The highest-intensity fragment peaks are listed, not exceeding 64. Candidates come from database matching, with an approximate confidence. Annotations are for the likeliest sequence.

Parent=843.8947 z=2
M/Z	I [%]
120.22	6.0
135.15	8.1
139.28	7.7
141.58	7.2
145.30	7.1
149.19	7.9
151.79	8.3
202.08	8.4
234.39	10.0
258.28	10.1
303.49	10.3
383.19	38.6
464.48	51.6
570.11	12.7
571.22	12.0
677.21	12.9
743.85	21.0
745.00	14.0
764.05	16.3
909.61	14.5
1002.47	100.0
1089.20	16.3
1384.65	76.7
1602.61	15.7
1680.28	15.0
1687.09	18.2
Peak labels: [(1002.47, "y10"), (1384.65, "y14"), (202.08, "b2"), (383.19, "int(PGLD)")]
Ranked matches:
1) SNTPGLDPGDLGTEGEK, probability 60%
Neutral mass: 1685.775 Da

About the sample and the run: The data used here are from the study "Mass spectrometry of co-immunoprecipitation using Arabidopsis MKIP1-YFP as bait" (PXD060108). The sample comes from Arabidopsis thaliana. Recorded for this sample: strain: Col-0; extract: anti-YFP co-immunoprecipitate. Proteolysis was carried out with trypsin. Instrument used: Q Exactive. Peaks come from MaxQuant's processed lists, in which most multiply charged fragments are given as 1+.